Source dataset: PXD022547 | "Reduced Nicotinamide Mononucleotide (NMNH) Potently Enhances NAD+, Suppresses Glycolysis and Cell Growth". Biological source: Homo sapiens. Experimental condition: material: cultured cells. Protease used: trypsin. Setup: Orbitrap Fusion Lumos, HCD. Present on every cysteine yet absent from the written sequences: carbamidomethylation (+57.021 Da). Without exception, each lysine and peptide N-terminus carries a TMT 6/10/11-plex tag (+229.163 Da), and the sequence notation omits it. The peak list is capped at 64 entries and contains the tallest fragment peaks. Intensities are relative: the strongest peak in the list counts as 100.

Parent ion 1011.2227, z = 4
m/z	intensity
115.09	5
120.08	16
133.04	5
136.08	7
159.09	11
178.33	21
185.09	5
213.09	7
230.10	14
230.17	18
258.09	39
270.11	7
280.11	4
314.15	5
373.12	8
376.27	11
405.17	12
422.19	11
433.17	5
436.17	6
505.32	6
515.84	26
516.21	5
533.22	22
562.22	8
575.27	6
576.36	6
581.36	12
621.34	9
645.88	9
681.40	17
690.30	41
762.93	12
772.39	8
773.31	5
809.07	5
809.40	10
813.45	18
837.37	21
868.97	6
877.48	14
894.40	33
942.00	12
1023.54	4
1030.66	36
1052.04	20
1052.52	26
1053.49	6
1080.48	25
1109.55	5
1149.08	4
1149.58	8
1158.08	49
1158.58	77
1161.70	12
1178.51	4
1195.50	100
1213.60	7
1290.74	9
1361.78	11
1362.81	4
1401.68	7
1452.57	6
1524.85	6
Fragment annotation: 376.27 y1; 505.32 y2; 576.36 y3; 1030.66 y5; 515.84 y5^2; 1161.70 y6; 581.36 y6^2; 1290.74 y7; 645.88 y7^2; 1361.78 y8; 681.40 y8^2; 1524.85 y9; 762.93 y9^2; 813.45 y10^2; 877.48 y11^2; 942.00 y12^2; 1023.54 y13^2; 1052.04 y14^2; 1109.55 y15^2; 1158.08 y16^2; 772.39 y16^3; 575.27 b3; 690.30 b4; 837.37 b5; 894.40 b6; 1080.48 b7; 1195.50 b8; 1452.57 b10; 868.97 y11-NH3^2; 1149.08 y16-H2O^2; 1213.60 y17-NH3^2; 185.09 internal-DP-CO; 213.09 internal-DP; 230.10 internal-PC-CO; 258.09 internal-PC; 270.11 internal-PDG; 373.12 internal-DPC; 433.17 internal-PDGY; 436.17 internal-CFQ; 533.22 internal-PCFQ; 562.22 internal-PDGYE; 120.08 immonium F; 133.04 immonium C(cam); 136.08 immonium Y; 159.09 immonium W; 230.17 cleaved tag; 1149.58 y16-H2O^2 13C; 1158.58 y16^2 13C
Proposed peptide: GCQDFGWDPCFQPDGYEQTYAEMPKAEK - 0.99
PTMs: only the fixed ones
Precursor mass error: -0.3 ppm
Protein match: Inosine triphosphate pyrophosphatase (ITPA, Q9BY32)
Residues: 145-172